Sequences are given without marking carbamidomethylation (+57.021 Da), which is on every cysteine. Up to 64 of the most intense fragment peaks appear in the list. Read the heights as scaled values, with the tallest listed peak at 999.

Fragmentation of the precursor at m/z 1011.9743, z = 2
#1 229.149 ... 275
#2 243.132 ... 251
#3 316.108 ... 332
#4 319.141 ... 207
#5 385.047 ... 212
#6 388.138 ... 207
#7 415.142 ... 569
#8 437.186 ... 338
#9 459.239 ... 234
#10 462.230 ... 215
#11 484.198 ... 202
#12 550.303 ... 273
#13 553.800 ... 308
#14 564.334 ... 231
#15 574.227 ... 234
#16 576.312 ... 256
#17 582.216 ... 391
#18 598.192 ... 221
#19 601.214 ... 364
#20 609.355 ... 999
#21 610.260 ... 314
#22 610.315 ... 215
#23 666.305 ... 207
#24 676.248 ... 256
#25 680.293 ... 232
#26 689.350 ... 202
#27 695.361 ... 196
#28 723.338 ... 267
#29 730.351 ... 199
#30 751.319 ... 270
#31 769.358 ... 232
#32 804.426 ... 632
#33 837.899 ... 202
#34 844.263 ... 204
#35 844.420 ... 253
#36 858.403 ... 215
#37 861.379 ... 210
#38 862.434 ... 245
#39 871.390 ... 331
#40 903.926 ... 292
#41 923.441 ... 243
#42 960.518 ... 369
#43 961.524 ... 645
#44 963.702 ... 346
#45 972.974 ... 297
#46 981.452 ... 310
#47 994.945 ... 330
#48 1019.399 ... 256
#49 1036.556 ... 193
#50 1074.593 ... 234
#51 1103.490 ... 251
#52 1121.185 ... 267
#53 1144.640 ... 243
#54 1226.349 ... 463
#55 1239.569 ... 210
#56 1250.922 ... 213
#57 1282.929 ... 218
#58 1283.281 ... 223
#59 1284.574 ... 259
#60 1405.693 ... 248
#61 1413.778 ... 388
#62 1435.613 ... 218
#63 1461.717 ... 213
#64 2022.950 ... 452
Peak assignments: 462.230 [y3] | 804.426 [y7] | 960.518 [y9] | 1144.640 [y11] | 844.420 [y16-H2O++] | 415.142 [b4-NH3] | 601.214 [b6-NH3] | 2022.950 [prec]
Sequences that fit:
1. STENDATCALGVASALWEK, high, 90%
Chemical formula: C85H135N23O32S | Theoretical neutral mass: 2021.9364 Da | Mass error: -1.2 ppm | Explained intensity: 17% | Bonds covered: 4 of 18 | From protein: Nesprin-2 (Syne2, Q6ZWQ0) | Precursor neutral mass: 2021.934 Da

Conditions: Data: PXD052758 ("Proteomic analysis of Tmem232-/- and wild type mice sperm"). Taxon: Mus musculus. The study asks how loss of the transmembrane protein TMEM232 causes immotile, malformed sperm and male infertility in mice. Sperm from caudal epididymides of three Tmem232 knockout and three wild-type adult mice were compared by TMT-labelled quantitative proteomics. Sample conditions: material: sperm from caudal epididymis; time: 8 weeks old; multiplexed genotypes: Tmem232 knockout and wild type. The protease used was trypsin. Mass spectrometer: timsTOF Pro. Charge deconvolution was applied to those fragments whose charge was readable.